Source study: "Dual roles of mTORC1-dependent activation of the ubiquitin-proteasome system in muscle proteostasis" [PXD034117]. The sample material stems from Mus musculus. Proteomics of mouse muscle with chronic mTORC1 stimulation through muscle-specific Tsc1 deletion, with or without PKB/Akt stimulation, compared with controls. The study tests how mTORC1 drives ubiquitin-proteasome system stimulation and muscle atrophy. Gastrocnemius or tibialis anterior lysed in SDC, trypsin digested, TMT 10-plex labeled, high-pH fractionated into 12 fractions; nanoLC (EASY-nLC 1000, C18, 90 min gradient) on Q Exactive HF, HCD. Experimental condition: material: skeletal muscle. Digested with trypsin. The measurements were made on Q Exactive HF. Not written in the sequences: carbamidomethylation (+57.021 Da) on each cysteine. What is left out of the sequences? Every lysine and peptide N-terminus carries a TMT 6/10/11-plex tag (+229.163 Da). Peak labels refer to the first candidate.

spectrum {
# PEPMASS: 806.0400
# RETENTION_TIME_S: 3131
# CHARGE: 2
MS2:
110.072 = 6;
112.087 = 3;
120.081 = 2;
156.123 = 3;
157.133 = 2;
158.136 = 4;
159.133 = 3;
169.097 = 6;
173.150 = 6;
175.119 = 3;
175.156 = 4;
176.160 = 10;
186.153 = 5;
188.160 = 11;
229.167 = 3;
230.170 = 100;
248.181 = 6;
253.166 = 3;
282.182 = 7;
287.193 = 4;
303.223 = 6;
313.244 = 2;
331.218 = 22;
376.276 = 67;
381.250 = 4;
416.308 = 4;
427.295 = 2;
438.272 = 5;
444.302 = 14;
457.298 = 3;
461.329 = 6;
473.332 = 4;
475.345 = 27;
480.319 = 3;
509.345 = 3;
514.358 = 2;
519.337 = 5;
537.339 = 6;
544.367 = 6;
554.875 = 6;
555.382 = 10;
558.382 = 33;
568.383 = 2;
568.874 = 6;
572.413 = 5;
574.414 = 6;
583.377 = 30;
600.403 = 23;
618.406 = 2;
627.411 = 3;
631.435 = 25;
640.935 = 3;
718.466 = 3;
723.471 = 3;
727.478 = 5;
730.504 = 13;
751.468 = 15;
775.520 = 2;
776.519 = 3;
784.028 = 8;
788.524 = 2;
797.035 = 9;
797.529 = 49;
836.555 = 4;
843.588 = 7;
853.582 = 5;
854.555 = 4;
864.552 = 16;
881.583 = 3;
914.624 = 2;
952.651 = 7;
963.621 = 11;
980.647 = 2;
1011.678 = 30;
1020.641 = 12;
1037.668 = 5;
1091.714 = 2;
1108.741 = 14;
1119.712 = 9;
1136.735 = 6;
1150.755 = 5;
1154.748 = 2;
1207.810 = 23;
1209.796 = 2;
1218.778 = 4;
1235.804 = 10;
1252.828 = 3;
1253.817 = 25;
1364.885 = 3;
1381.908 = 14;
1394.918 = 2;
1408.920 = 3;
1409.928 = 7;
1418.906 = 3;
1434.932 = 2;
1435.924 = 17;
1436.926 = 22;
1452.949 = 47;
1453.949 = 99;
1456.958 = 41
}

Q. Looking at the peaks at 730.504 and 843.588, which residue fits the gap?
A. Measured gap 113.084 versus residue mass 113.084: a match to leucine or isoleucine (L/I).

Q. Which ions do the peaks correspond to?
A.
* 112.087 = imm. R-17
* 169.097 = internal PA
* 230.170 = cleaved tag
* 282.182 = internal PAL
* 303.223 = a1
* 331.218 = b1
* 376.276 = y1
* 381.250 = internal PALV
* 416.308 = a2
* 438.272 = internal PALVG
* 444.302 = b2
* 475.345 = y2
* 519.337 = b8^2
* 537.339 = internal PALVGV
* 568.874 = b9^2
* 572.413 = a3
* 574.414 = y3
* 583.377 = b3-17
* 600.403 = b3
* 618.406 = b10^2
* 631.435 = y4
* 640.935 = y10^2
* 730.504 = y5
* 751.468 = b5-17
* 797.035 = p-18^2
* 797.529 = p-17^2
* 843.588 = y6
* 853.582 = a6
* 864.552 = b6-17
* 881.583 = b6
* 914.624 = y7
* 952.651 = a7
* 963.621 = b7-17
* 980.647 = b7
* 1011.678 = y8
* 1020.641 = b8-17
* 1037.668 = b8
* 1108.741 = a9
* 1119.712 = b9-17
* 1136.735 = b9
* 1150.755 = y9-17
* 1207.810 = a10
* 1218.778 = b10-17
* 1235.804 = b10

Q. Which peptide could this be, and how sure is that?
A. TLRPALVGVVK
Match confidence: very high, 99%